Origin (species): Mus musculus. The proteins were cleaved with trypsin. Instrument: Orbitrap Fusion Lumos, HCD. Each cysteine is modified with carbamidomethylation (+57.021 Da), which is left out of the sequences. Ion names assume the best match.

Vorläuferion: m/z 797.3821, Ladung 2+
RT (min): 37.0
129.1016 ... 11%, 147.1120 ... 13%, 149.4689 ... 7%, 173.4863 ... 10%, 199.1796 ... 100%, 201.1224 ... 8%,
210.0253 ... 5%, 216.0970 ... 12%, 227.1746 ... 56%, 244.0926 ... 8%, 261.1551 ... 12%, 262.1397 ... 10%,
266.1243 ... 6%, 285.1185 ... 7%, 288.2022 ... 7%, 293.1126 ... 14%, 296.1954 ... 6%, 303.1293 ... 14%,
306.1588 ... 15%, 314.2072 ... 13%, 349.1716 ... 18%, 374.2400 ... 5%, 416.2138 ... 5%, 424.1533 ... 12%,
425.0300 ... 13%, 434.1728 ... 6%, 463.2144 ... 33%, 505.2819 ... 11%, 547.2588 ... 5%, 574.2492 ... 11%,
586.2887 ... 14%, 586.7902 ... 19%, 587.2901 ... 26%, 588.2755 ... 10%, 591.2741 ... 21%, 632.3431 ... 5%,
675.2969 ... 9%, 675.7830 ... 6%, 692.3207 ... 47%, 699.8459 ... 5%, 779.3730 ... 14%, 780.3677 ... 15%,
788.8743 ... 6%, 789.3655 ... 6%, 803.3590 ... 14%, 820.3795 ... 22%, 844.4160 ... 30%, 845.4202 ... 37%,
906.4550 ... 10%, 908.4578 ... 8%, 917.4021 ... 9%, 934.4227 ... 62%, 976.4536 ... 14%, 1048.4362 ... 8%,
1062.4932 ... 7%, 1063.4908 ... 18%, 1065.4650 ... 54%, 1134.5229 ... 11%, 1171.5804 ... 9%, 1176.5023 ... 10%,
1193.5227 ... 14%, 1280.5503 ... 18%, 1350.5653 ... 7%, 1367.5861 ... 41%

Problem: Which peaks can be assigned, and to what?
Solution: [(147.11, "y(1) +K"), (262.14, "y(2) +D"), (349.17, "y(3) +S"), (463.21, "y(4) +N"), (591.27, "y(5) +Q"), (692.32, "y(6) +T"), (820.38, "y(7) +Q"), (934.42, "y(8) +N"), (1065.47, "y(9) +M"), (1193.52, "y(10) +Q"), (1280.55, "y(11) +S"), (1367.59, "y(12) +S"), (227.17, "b(2) +IL"), (314.21, "b(3) +S"), (129.10, "y(1)-H2O"), (574.25, "y(5)-NH3"), (675.30, "y(6)-NH3"), (803.36, "y(7)-NH3"), (917.40, "y(8)-NH3"), (1048.44, "y(9)-NH3"), (1176.50, "y(10)-NH3"), (1350.57, "y(12)-NH3"), (675.78, "y(12)-NH3++"), (296.20, "b(3)-H2O"), (199.18, "a(2)"), (788.87, "precursor-NH3++"), (201.12, "int LS"), (216.10, "int SQ"), (285.12, "int SSQ-H2O"), (303.13, "int SSQ"), (416.21, "int LSSQ"), (434.17, "int SSQM")]

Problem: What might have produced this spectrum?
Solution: ILSSQMNQTQNSDK
How sure: almost certain, 99%